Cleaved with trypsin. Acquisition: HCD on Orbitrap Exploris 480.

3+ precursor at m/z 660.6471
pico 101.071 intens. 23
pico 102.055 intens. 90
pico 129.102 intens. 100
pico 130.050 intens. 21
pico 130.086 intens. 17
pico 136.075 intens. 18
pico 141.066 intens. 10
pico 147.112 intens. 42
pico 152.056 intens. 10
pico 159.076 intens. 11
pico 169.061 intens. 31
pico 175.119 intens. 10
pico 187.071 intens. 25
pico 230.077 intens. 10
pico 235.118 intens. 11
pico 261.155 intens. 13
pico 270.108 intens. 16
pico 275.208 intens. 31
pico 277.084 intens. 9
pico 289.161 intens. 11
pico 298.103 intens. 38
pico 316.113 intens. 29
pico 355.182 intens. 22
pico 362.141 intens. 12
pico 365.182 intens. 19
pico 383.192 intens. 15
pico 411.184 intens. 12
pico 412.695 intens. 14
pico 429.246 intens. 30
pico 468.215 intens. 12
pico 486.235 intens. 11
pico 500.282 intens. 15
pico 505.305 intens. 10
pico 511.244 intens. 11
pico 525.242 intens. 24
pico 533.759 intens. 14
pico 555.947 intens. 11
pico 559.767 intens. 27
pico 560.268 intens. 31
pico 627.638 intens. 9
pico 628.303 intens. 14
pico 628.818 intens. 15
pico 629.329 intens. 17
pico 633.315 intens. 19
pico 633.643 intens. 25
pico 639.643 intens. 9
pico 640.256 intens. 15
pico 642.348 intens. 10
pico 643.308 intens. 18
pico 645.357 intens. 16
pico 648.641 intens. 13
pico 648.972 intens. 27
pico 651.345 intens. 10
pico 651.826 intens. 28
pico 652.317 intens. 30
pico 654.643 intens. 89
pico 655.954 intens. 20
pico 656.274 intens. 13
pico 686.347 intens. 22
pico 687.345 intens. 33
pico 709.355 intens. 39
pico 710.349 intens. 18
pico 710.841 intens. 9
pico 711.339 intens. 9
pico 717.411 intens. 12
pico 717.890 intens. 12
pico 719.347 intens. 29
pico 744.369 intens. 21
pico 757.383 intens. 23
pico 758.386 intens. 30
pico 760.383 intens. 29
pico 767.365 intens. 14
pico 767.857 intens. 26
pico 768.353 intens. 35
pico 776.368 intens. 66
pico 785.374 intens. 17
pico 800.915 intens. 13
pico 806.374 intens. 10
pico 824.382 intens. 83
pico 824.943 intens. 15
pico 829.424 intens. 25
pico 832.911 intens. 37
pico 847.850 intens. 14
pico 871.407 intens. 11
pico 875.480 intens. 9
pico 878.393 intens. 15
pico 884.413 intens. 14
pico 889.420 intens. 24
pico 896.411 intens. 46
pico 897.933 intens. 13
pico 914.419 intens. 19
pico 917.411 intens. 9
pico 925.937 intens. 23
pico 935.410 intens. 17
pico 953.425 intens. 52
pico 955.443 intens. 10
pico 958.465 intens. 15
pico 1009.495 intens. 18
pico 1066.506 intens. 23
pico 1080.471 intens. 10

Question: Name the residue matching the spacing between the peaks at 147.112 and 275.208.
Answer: Here the gap is 128.096, a match for lysine (K) with its residue mass of 128.095.

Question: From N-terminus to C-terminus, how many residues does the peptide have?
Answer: The peptide is 17 residues long.

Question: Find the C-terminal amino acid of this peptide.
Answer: K = lysine.

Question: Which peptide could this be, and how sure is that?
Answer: EGELNDKQLEDGM[Oxidation]TEKK
Probability: 0.99

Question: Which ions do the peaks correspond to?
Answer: y1-H2O = 129.102; a1 = 102.055; precursor-H2O^3+ = 654.643; y7 = 824.382; y13^2+ = 776.368; y8 = 953.425; b8-H2O = 896.411; y1 = 147.112; y6 = 709.355; b3-H2O = 298.103; y14^2+ = 832.911; b7-H2O = 768.353; y12-CH4SO^2+ = 687.345; y2 = 275.208; b2-H2O = 169.061; y7-CH4SO = 760.383; b3 = 316.113; y12^2+ = 719.347; y13-NH3^2+ = 767.857; b2 = 187.071; y8-CH4SO = 889.420; y9-NH3^2+ = 525.242; y9 = 1066.506; immonium Q = 101.071; y16^2+ = 925.937; y6^2+ = 355.182; y13-CH4SO^2+ = 744.369; b8 = 914.419; y12-H2O^2+ = 710.349; b9-H2O = 1009.495; y8-H2O = 935.410; y1-NH3 = 130.086; y6-CH4SO = 645.357; b6-H2O = 640.256; y7^2+ = 412.695; y13-H2O^2+ = 767.365; y9^2+ = 533.759; y14-CH4SO^2+ = 800.915; y8-H2O^2+ = 468.215; b4-H2O = 411.184; a2 = 159.076; y7-H2O = 806.374; internal-ND = 230.077; b16^2+ = 917.411; y12-NH3^2+ iso1 = 711.339; y12-NH3^2+ = 710.841
Further peaks fit a co-eluting peptide: VDM[Oxidation]EAAGEAPANK (2+), giving y2 = 261.155; b3 = 362.141; y4 = 429.246; y5 = 500.282; y6 = 629.329; y7 = 686.347; y8 = 757.383